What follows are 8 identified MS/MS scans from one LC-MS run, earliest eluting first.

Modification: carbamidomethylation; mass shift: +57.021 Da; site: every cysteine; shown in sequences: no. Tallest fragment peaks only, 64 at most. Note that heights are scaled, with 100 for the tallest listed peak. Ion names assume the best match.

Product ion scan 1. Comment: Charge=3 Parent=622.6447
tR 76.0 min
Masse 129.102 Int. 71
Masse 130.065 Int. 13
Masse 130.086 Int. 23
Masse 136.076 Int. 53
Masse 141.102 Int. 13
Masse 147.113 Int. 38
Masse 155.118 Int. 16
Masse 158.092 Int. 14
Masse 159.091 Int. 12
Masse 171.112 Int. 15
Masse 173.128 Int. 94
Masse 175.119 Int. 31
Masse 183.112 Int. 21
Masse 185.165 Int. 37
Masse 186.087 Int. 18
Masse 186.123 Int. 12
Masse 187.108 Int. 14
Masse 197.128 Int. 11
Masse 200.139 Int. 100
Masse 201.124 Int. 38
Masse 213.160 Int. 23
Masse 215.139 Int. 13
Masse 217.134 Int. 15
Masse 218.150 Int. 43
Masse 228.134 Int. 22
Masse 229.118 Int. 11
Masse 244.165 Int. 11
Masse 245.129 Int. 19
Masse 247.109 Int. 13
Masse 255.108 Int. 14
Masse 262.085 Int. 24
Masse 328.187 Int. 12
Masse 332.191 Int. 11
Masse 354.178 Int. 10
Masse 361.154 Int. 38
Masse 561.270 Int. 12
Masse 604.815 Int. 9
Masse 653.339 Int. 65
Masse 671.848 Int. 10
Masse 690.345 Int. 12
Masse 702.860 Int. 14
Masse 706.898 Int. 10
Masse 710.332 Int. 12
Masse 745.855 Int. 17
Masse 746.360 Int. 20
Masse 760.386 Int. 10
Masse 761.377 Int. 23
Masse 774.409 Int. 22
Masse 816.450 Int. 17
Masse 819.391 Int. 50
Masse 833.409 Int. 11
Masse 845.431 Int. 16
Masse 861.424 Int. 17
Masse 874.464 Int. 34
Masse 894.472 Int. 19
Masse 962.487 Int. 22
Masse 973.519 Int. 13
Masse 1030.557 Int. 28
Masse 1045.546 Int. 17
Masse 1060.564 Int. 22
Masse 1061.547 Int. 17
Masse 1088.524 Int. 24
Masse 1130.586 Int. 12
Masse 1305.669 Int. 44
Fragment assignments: y1 +K = 147.113 | y3 +GQ = 332.191 | y8 = 894.472 | y10 +HV = 1130.586 | y12²⁺ +CE = 710.332 | y13²⁺ +A = 745.855 | y14²⁺ +F = 819.391 | b2 +NI = 228.134 | y1-H2O = 129.102 | y1-NH3 = 130.086 | a2 = 200.139 | imm. Y = 136.076 | y13²⁺+i = 746.360
Proposed peptides:
1. NIFACEHVTNYLAGQK isolated at M+1 (0.85)
Formula: C82H125N23O25S; Explained intensity: 29%; Cleavages seen: 7 of 15

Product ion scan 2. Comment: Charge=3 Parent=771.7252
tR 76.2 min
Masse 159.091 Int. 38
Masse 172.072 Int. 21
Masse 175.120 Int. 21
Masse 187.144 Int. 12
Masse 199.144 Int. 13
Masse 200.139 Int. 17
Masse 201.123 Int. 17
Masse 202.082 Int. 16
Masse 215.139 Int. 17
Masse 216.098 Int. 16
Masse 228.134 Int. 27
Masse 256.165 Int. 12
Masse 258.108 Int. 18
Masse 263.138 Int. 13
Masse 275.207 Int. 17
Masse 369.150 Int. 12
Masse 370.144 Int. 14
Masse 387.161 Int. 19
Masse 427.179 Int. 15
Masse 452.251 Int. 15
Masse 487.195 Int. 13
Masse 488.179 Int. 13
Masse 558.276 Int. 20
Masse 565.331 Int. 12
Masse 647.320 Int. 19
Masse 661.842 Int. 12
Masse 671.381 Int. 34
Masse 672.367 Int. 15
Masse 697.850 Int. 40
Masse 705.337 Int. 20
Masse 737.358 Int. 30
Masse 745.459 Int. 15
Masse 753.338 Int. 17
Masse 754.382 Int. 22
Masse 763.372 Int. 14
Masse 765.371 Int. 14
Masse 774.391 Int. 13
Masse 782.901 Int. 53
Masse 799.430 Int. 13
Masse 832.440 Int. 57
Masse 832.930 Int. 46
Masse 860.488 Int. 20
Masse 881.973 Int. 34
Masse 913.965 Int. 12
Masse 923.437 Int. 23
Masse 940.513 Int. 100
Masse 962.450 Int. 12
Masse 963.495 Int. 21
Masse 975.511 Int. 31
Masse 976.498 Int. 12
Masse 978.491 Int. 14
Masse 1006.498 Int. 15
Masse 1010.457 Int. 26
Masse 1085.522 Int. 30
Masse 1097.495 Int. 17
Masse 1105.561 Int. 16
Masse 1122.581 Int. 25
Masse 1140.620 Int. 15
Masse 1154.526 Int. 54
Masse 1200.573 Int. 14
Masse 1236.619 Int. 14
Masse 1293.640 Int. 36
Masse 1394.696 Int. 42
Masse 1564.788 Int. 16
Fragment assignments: y2 +KK = 275.207 | y7 = 745.459 | y8 +D = 860.488 | y9 +D = 975.511 | y10 +F = 1122.581 | y11 +N = 1236.619 | y12 +G = 1293.640 | y12²⁺ = 647.320 | y13 +T = 1394.696 | y13²⁺ = 697.850 | y14²⁺ +I = 754.382 | y15 +G = 1564.788 | y15²⁺ = 782.901 | y16²⁺ +V = 832.440 | y17²⁺ +V = 881.973 | y18²⁺ +Y = 963.495 | b2 +GN = 172.072 | b4 +NT = 387.161 | y10-NH3 = 1105.561 | y15-NH3²⁺ = 774.391 | b4-H2O = 369.150 | parent-H2O³⁺ = 765.371 | VVG internal = 256.165
Proposed peptides:
1. GNNTYVVGITGNFDDAQTAVKK isolated at M+1 (0.99)
Formula: C100H158N28O35; Explained intensity: 40%; Cleavages seen: 14 of 21

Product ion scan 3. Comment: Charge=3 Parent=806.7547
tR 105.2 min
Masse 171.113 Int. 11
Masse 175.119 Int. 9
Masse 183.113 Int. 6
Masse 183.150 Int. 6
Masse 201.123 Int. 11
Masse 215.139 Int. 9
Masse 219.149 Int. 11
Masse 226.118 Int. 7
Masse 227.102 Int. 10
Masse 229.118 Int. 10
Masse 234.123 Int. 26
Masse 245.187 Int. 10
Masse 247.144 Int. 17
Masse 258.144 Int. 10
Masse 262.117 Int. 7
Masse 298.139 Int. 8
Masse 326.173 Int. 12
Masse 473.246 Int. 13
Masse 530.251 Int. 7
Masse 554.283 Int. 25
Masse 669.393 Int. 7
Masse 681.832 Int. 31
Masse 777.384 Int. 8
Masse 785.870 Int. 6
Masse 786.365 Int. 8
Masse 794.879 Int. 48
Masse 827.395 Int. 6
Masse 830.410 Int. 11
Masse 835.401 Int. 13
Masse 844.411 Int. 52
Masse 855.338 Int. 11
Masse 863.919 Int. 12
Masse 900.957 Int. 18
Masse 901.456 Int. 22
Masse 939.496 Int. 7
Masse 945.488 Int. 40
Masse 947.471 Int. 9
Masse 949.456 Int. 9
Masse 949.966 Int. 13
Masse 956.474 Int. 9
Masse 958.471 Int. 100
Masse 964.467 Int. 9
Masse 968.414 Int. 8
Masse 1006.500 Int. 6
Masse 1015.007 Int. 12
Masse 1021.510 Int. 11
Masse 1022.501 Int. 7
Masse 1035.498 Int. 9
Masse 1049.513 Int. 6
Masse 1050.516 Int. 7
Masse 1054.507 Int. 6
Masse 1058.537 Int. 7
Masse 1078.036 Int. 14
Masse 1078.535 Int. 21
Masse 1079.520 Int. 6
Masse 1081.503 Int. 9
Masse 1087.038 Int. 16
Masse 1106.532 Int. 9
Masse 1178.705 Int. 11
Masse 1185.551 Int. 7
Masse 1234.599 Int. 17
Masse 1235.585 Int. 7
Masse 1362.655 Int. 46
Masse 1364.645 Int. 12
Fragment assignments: y2 +LI = 245.187 | b2 +VF = 247.144 | b8 = 827.395 | b9 +H = 964.467 | b10 +A = 1035.498 | b11 +A = 1106.532 | b12 +Q = 1234.599 | b13 +Q = 1362.655 | b13²⁺ = 681.832 | b15²⁺ +PE = 794.879 | b16²⁺ +V = 844.411 | b17²⁺ +L = 900.957 | b18²⁺ +D = 958.471 | b19²⁺ +I = 1015.007 | b20²⁺ +S = 1058.537 | b21²⁺ +G = 1087.038 | b15-H2O²⁺ = 785.870 | b15-NH3²⁺ = 786.365 | b16-H2O²⁺ = 835.401 | b18-H2O²⁺ = 949.456 | b18-NH3²⁺ = 949.966 | b19-NH3²⁺ = 1006.500 | b20-H2O²⁺ = 1049.513 | b21-H2O²⁺ = 1078.036 | b21-NH3²⁺ = 1078.535 | a2 = 219.149 | GL internal = 171.113 | IS-H2O internal = 183.113 | IS internal = 201.123 | QP internal = 226.118 | PE internal = 227.102 | EV internal = 229.118 | ISG internal = 258.144 | PEV internal = 326.173 | PEVLD internal = 554.283 | b17²⁺+i = 901.456
Proposed peptides:
1. VFVGGEHTHAAQQPEVLDISGLI isolated at M+1 (0.99)
Formula: C108H169N29O34; Explained intensity: 69%; Cleavages seen: 14 of 22

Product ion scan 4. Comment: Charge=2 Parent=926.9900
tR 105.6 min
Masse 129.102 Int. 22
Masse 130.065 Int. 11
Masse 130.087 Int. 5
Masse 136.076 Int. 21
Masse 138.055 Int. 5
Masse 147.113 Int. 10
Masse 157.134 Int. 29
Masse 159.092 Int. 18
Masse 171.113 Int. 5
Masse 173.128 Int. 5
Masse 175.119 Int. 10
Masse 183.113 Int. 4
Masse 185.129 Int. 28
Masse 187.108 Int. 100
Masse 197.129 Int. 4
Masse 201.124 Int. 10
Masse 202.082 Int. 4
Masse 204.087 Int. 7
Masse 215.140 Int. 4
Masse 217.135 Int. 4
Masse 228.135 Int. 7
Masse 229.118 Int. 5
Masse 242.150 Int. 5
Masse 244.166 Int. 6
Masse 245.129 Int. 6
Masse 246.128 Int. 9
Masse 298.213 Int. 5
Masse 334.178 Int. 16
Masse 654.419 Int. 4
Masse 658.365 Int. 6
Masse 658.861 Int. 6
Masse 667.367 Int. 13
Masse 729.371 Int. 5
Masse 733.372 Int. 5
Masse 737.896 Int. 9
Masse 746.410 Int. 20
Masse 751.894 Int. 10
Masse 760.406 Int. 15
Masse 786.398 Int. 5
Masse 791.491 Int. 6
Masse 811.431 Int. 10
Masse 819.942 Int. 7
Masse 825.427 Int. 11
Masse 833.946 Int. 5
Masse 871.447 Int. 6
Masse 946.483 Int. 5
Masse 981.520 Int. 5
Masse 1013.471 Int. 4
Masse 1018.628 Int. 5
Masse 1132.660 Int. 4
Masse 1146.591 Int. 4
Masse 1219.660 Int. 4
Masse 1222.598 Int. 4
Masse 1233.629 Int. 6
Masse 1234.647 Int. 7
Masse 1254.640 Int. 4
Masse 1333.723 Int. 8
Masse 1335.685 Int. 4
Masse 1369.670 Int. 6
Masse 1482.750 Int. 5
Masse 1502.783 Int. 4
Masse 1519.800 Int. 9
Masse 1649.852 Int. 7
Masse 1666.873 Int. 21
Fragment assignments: y2 +PA = 187.108 | y3 +F = 334.178 | b2 +AI = 185.129 | b3 +L = 298.213 | b6 +DKL = 654.419 | b10 = 1132.660 | b12 +SN = 1333.723 | b12²⁺ = 667.367 | b13 +W = 1519.800 | b13²⁺ = 760.406 | b14 +F = 1666.873 | b14²⁺ = 833.946 | b12-H2O²⁺ = 658.365 | b13-NH3 = 1502.783 | b13-NH3²⁺ = 751.894 | b14-NH3 = 1649.852 | b14-NH3²⁺ = 825.427 | a2 = 157.134 | LD-CO internal = 201.124 | NS internal = 202.082 | FP-CO internal = 217.135 | NL internal = 228.135 | LD internal = 229.118 | FP internal = 245.129 | imm. W = 159.092 | b12-H2O²⁺+i = 658.861
Proposed peptides:
1. AILDKLHNLNSNWFPA (0.99)
Formula: C86H129N23O23; Explained intensity: 57%; Cleavages seen: 7 of 15

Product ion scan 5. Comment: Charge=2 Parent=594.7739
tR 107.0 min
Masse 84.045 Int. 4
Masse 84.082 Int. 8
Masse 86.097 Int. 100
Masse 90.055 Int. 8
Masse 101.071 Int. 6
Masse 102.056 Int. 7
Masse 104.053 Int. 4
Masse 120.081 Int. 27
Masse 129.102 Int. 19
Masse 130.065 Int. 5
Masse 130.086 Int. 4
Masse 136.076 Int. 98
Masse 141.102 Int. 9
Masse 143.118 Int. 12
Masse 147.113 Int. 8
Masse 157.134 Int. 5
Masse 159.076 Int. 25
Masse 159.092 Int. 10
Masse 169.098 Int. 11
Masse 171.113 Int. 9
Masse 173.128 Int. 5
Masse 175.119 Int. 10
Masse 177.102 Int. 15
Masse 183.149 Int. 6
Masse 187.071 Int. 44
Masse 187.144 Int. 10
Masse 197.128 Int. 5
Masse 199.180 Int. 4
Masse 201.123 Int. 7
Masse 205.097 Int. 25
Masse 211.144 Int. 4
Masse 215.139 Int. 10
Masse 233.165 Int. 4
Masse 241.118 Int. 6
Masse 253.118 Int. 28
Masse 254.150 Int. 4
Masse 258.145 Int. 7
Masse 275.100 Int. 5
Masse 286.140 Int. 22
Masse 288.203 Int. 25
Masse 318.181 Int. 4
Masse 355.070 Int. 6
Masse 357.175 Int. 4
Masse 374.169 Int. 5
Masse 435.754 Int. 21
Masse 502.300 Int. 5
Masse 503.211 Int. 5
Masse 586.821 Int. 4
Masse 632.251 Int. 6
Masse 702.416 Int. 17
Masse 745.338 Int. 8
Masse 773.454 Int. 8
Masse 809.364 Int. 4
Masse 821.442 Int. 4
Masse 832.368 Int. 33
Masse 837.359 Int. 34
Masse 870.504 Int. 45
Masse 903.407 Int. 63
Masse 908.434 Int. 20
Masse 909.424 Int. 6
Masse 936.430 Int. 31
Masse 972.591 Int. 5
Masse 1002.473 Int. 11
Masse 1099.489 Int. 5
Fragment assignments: y1 +A = 90.055 | y2 +Y = 253.118 | y4 +E[+21.9819]V = 503.211 | y5 +E = 632.251 | y6 +I = 745.338 | y7 +S = 832.368 | y8 +A = 903.407 | y9 +V = 1002.473 | b2 +DA = 187.071 | b3 +V = 286.140 | b4 +A = 357.175 | b8 = 837.359 | b9 +V = 936.430 | b10 +Y = 1099.489 | a2 = 159.076 | a3 = 258.145 | a8 = 809.364 | a9 = 908.434 | AV-CO internal = 143.118 | AV internal = 171.113 | SI-CO internal = 173.128 | SI internal = 201.123 | imm. E-H2O = 84.045 | imm. L/I = 86.097 | imm. E = 102.056 | imm. Y = 136.076
Proposed peptides:
1. DAVASIEEVYA and a sodium ion in place of a proton (+21.982 Da), position not fixed by the fragments (0.90)

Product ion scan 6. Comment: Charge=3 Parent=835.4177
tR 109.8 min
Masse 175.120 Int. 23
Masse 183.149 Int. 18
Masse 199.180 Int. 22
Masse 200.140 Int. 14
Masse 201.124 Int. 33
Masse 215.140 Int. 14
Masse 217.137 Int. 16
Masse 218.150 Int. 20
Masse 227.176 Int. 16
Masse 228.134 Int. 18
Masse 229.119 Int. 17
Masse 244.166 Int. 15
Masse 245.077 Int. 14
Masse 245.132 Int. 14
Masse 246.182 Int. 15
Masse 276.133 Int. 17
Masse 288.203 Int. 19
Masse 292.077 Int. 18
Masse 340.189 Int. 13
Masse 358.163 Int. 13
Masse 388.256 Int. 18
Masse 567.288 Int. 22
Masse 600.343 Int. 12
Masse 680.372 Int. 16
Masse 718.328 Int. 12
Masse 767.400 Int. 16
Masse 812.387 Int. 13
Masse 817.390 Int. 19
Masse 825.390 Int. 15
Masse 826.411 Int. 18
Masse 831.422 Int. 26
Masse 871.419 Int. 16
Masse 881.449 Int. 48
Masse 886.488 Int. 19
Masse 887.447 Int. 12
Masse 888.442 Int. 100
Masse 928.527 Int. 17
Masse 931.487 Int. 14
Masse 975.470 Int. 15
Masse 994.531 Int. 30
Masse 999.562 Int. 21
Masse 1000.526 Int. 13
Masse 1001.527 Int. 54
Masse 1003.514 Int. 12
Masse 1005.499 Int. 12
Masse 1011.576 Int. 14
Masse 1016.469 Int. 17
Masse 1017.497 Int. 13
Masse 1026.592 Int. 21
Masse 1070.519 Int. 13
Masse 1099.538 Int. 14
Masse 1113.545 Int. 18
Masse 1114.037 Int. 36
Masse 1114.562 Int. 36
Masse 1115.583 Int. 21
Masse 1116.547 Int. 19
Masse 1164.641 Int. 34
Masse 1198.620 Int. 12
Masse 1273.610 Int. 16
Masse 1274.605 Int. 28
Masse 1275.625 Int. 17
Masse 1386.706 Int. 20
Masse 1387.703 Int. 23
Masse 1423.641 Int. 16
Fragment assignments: y1 +R = 175.120 | y5 = 567.288 | y6 +L = 680.372 | y7 +S = 767.400 | y8 +N = 881.449 | y9 +I = 994.531 | y11 +GL = 1164.641 | y17²⁺ = 886.488 | y19²⁺ +ET = 1001.527 | b2 +MC = 292.077 | PIE internal = 340.189
Proposed peptides:
1. MCPIETPEGPNIGLINSLASYAR isolated at M+1 (0.90)
Formula: C108H175N29O35S2; Explained intensity: 22%; Cleavages seen: 10 of 22

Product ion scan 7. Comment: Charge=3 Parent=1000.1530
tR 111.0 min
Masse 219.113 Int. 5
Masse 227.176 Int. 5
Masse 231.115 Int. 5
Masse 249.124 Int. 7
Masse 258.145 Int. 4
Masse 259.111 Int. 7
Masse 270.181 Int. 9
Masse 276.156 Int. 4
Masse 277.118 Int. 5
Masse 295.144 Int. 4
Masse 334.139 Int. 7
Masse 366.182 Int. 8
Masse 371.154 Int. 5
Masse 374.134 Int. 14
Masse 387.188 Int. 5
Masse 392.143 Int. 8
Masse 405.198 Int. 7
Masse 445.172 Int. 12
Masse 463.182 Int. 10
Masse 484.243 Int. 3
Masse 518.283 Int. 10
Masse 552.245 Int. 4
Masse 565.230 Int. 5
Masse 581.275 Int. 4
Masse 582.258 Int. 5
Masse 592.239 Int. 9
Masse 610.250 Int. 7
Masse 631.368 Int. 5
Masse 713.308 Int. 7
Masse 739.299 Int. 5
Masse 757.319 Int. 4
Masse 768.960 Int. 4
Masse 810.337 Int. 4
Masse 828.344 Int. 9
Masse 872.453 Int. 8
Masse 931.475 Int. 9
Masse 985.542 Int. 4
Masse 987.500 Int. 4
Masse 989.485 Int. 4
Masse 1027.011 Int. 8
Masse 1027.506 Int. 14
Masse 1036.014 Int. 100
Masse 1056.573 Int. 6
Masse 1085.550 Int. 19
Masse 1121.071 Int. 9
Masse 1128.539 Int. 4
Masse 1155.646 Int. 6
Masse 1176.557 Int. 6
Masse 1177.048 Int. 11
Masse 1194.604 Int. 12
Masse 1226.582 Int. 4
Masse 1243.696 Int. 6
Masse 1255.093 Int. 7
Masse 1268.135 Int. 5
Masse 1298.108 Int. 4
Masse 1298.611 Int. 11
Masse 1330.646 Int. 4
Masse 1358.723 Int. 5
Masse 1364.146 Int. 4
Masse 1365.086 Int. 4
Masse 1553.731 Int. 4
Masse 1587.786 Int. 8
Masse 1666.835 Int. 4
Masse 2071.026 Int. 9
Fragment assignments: y2 +EK = 276.156 | y3 +E = 405.198 | y4 +I = 518.283 | y5 +I = 631.368 | y10 = 1243.696 | y11 +D = 1358.723 | y13 +ND = 1587.786 | y17²⁺ = 987.500 | y18 +P = 2071.026 | y18²⁺ = 1036.014 | y19²⁺ +V = 1085.550 | y20²⁺ +A = 1121.071 | y21²⁺ +F = 1194.604 | y22²⁺ +F = 1268.135 | b2 +EF = 277.118 | b3 +D = 392.143 | b4 +A = 463.182 | b5 +F = 610.250 | b6 +F = 757.319 | b7 +A = 828.344 | y2-H2O = 258.145 | y3-H2O = 387.188 | y18-H2O²⁺ = 1027.011 | y18-NH3²⁺ = 1027.506 | b2-H2O = 259.111 | b3-H2O = 374.134 | b4-H2O = 445.172 | b5-H2O = 592.239 | b6-H2O = 739.299 | b7-H2O = 810.337 | a2 = 249.124 | a5 = 582.258 | AF internal = 219.113 | II internal = 227.176 | FF internal = 295.144 | FDA internal = 334.139 | AFF internal = 366.182 | PGSE internal = 371.154 | PGSEI internal = 484.243
Proposed peptides:
1. EFDAFFAVPGSEINDDNEIQKIIEEK isolated at M+1 (0.99)
Formula: C134H201N31O47; Explained intensity: 73%; Cleavages seen: 15 of 25

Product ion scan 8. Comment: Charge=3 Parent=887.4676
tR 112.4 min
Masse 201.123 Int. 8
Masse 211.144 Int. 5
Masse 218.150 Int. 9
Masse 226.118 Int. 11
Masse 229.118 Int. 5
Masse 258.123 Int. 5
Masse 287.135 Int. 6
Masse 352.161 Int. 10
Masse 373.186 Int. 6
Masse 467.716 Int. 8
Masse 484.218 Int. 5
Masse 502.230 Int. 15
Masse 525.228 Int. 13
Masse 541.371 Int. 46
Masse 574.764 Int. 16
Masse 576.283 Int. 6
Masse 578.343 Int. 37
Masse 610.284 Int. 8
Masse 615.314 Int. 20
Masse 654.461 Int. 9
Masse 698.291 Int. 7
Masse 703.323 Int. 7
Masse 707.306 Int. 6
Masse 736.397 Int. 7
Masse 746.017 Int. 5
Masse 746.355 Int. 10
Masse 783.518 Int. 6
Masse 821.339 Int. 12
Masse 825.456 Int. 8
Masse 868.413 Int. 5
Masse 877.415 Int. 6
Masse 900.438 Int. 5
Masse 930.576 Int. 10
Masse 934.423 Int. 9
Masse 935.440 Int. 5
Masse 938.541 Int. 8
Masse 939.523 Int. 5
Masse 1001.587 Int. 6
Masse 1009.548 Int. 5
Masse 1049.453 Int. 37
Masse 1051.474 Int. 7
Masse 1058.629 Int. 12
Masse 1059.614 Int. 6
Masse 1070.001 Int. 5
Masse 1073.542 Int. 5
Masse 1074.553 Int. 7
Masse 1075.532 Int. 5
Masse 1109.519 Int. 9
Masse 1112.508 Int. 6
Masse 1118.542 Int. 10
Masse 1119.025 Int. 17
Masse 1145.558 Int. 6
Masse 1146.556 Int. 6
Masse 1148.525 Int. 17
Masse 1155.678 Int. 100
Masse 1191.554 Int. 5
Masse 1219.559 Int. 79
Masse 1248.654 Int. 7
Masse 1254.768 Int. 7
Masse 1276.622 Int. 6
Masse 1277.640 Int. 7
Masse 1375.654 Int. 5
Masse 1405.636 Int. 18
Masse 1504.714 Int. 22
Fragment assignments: y2 +AK = 218.150 | y5 +PLI = 541.371 | y6 +I = 654.461 | y8 +FE = 930.576 | y9 +A = 1001.587 | y10 +G = 1058.629 | y11 +P = 1155.678 | y11²⁺ = 578.343 | b3 +HDV = 352.161 | b6 +PEE = 707.306 | b7 +N = 821.339 | b8 +I = 934.423 | b8²⁺ = 467.716 | b9 +D = 1049.453 | b9²⁺ = 525.228 | b10 +V = 1148.525 | b10²⁺ = 574.764 | b11 +A = 1219.559 | b11²⁺ = 610.284 | b12 +W = 1405.636 | b12²⁺ = 703.323 | b13 +V = 1504.714 | y2-NH3 = 201.123 | IP internal = 211.144 | PGA internal = 226.118 | ID internal = 229.118 | AW internal = 258.123 | PGAF internal = 373.186 | PGAFE internal = 502.230 | PGAFEI internal = 615.314
Proposed peptides:
1. HDVPEENIDVAWVPGAFEIPLIAK isolated at M+1 (0.99)
Formula: C124H187N29O36; Explained intensity: 72%; Cleavages seen: 15 of 23

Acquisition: The peptides result from digestion with trypsin.